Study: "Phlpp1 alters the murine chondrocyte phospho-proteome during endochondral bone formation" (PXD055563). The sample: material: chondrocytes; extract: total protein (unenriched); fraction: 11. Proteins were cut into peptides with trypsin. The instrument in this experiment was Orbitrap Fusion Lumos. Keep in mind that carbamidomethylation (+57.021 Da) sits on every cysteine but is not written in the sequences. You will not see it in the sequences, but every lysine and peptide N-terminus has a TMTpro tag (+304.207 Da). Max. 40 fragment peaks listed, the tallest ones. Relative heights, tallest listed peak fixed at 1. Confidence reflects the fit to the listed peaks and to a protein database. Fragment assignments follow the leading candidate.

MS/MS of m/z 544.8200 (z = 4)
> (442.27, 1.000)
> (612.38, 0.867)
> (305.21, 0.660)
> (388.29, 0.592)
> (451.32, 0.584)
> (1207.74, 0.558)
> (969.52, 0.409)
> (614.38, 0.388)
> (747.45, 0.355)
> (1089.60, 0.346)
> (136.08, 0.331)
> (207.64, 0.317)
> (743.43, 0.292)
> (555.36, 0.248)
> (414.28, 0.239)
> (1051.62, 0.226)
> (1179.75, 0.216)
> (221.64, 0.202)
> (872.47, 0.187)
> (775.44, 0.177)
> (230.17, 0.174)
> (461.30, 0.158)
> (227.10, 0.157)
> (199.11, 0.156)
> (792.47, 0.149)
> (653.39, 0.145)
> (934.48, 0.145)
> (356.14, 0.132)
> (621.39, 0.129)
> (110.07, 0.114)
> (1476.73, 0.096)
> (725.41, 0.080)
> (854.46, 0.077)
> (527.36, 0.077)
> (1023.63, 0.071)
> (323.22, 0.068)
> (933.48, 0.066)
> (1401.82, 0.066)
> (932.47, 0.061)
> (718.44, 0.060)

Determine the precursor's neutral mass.
2175.251 Da. Working: subtract the proton mass 1.00728 from the m/z, then multiply by 4.

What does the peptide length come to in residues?
It has 10 residues.

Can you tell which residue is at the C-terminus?
Residue: lysine (K).

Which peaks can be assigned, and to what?
y1 (451.32) | y2 (614.38) | y3 (743.43) | y4 (872.47) | y5 (969.52) | y6 (1401.82) | b1 (442.27) | b1²⁺ (221.64) | b2 (555.36) | b3 (612.38) | b4 (775.44) | b5 (1207.74) | y3-H2O (725.41) | y4-H2O (854.46) | a1 (414.28) | a2 (527.36) | a4 (747.45) | a5 (1179.75) | int(PE-CO) (199.11) | int(PE) (227.10) | int(PEE) (356.14) | int(GYK) (653.39) | H immonium (110.07) | Y immonium (136.08) | tag ion (305.21)

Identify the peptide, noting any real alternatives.
HLGYKPEEYK
Match confidence: confident
Alternative assignments: nothing close